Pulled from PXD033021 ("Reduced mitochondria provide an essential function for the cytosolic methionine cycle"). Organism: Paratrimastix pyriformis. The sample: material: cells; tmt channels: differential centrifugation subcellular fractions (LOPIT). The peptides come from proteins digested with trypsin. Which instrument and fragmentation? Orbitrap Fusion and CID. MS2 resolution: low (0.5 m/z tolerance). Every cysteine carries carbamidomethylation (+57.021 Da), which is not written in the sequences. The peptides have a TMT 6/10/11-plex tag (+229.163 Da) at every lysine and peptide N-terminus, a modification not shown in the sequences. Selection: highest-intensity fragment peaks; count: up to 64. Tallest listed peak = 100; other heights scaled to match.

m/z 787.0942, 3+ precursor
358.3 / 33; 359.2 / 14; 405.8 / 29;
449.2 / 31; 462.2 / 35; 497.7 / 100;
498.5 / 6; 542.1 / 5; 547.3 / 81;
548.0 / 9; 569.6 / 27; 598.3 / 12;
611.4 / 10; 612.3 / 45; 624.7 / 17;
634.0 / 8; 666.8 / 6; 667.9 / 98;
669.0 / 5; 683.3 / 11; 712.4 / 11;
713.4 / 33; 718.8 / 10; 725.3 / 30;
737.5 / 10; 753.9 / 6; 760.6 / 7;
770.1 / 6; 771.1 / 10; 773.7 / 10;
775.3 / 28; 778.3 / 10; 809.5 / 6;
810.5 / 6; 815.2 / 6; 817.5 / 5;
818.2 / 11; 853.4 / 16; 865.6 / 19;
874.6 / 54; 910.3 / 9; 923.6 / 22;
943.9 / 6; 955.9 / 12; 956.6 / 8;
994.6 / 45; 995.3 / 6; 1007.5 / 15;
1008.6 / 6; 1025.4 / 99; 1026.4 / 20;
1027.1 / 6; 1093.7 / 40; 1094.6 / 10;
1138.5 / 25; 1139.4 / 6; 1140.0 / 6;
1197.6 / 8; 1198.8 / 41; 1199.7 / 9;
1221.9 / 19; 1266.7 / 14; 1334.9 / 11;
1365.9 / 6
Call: ALAIDPLAVQIN(deam)GQLYCNR
Conf.: confident, 98%
Close rivals: nothing close
Molecular formula: C101[13C]4H172N27[15N]O31S | Mass error: +1.7 ppm | Backbone bonds with an ion: 13 of 18 | Organism: Paratrimastix pyriformis | Precursor neutral mass: 2358.261 Da | Order not fixed by the main ion series: A1-I4, C17-R19
Peak identities: b6(2+) 405.8, y3 449.2, b9(2+) 547.3, y9(2+) 569.6, b4 598.3, b10(2+) 611.4, y4 612.3, y10(2+) 634.0, b11(2+) 667.9, y11(2+) 683.3, b5 713.4, y12(2+) 718.8, y5 725.3, b13(2+) 753.9, y13(2+) 775.3, b14(2+) 818.2, y6 853.4, b15-18(2+) 865.6, b15(2+) 874.6, y7 910.3, b7 923.6, b16(2+) 955.9, b8 994.6, y8-18 1007.5, y8-18+i 1008.6, y8 1025.4, y8+i 1026.4, b17-18(2+) 1027.1, b9 1093.7, b9+i 1094.6, y9 1138.5, y9+i 1139.4, b10 1221.9, y10 1266.7, b11 1334.9